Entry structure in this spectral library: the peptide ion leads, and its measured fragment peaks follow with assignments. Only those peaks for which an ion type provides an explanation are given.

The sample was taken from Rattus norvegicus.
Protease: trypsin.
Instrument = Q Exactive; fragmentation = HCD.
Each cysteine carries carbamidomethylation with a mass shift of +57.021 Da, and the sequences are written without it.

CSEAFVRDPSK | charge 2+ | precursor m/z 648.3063
147.112 521 y1,
220.075 267 a2,
234.145 223 y2,
248.069 286 b2,
318.178 999 int AFV,
331.203 605 y3,
377.112 260 b3,
602.326 157 y5,
701.390 314 y6,
848.451 274 y7,
919.497 278 y8,
965.409 749 b8,
1048.539 288 y9,
1135.578 170 y10
Estimated confidence: almost certain, 99%

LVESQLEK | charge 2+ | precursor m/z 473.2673
147.113 309 y1,
185.165 999 a2,
213.159 228 b2,
216.097 74 int SQ,
258.145 107 y2-H2O,
276.155 84 y2,
327.129 127 int ESQ-H2O,
345.141 105 int ESQ,
389.239 115 y3,
604.328 194 y5,
715.358 126 y6-H2O,
733.373 718 y6,
832.441 230 y7
Estimated confidence: almost certain, 99%

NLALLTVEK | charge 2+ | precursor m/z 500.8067
147.113 380 y1,
200.139 999 a2,
228.135 293 b2,
276.156 149 y2,
299.171 145 b3,
375.223 163 y3,
476.270 259 y4,
589.351 185 y5,
702.437 227 y6,
773.474 618 y7
Estimated confidence: almost certain, 99%

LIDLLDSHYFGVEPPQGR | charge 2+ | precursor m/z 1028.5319
175.119 210 y1,
199.181 106 a2,
227.176 95 b2,
232.142 72 y2,
342.202 387 b3,
455.288 152 b4,
554.304 999 y5,
683.344 194 y6,
839.437 259 y8,
879.495 75 a8,
907.489 127 b8,
986.510 467 y9,
1070.549 160 b9,
1149.568 395 y10,
1217.618 87 b10,
1286.637 192 y11,
1373.674 279 y12,
1488.686 256 y13,
1502.749 275 b13,
1581.783 138 b14-H2O,
1601.766 90 y14
Estimated confidence: almost certain, 99%